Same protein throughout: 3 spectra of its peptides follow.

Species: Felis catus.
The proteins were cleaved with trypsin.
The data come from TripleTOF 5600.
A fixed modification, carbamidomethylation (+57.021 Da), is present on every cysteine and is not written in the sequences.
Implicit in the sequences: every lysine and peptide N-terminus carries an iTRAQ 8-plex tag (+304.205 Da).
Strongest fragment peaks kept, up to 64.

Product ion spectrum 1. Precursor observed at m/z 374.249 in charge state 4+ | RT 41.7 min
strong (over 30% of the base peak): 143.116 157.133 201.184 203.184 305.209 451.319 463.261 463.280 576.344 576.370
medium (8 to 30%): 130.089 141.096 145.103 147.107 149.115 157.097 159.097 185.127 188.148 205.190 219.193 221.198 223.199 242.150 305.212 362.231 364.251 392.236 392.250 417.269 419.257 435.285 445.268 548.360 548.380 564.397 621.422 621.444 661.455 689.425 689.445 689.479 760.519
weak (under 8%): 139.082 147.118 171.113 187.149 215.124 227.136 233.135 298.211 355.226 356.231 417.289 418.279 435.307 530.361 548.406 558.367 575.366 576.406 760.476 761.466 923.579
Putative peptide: SALLALGLK, 99%
Annotation: 451.319 y1, 463.280 b2, 576.370 b3, 445.268 b2-18, 392.250 b1, 621.422 y3, 548.380 a3, 689.445 b4, 435.285 a2, 305.212 intact tag, 242.150 internal-ALG, 661.455 a4, 364.251 a1, 564.397 y2, 298.211 internal-ALL, 760.476 b5

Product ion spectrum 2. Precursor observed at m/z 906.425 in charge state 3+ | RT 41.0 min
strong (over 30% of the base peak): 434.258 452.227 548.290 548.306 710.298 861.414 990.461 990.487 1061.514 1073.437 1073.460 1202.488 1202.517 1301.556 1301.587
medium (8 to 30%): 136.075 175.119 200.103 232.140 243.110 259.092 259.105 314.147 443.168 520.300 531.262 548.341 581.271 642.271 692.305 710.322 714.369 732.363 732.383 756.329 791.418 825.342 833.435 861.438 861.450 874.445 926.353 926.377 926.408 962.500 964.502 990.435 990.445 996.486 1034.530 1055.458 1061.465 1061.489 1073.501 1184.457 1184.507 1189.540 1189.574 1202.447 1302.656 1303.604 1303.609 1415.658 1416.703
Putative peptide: ENPSEEAQNLVEFTDEEGYGR, 99%
Annotation: 1202.488 y10, 548.306 b2, 1073.460 y9, 1301.556 y11, 861.414 b5, 434.258 b1, 990.461 b6, 1061.514 b7, 452.227 y4, 710.322 y6, 714.369 b4-18, 1189.574 b8, 175.119 y1, 825.342 y7, 1416.703 b10, 243.110 internal-QN, 732.383 b4, 1184.507 y10-18, 926.377 y8, 692.305 y6-18, 1303.609 b9, 581.271 y5, 520.300 a2, 756.329 y13-17^2+, 642.271 y11-18^2+, 232.140 y2, 1055.458 y9-18, 833.435 a5, 531.262 b2-17, 200.103 internal-AQ, 136.075 imm(Y), 314.147 internal-AQN, 259.092 internal-EE

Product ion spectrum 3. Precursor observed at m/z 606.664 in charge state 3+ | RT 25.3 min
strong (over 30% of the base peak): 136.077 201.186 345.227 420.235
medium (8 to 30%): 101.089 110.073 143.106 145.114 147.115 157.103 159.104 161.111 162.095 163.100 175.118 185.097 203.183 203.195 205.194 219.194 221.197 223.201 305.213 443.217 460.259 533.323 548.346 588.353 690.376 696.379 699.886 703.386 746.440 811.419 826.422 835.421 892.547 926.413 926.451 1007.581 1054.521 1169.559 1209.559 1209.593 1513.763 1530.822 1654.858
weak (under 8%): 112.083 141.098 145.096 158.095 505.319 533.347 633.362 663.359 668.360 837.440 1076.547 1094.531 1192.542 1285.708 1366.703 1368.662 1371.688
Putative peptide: DLYDDKDGLR, 99%
Annotation: 345.227 y3, 420.235 b1, 136.077 imm(Y), 175.118 y1, 533.323 b2, 811.419 b4, 1513.763 b8-17, 826.422 internal-YDDK, 1007.581 y6, 892.547 y5, 926.451 b5, 305.213 intact tag, 699.886 y9^2+, 443.217 y4-17, 696.379 b3, 460.259 y4, 505.319 a2, 158.095 y1-17, 663.359 internal-DDK

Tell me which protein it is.
Matrin-type domain-containing protein (SF3A3, A0ABI8AKW4).

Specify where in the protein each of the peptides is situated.
DLYDDKDGLR (59-68), ENPSEEAQNLVEFTDEEGYGR (118-138), SALLALGLK (265-273).

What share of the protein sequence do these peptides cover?
Covered residues: 40/468 (9%).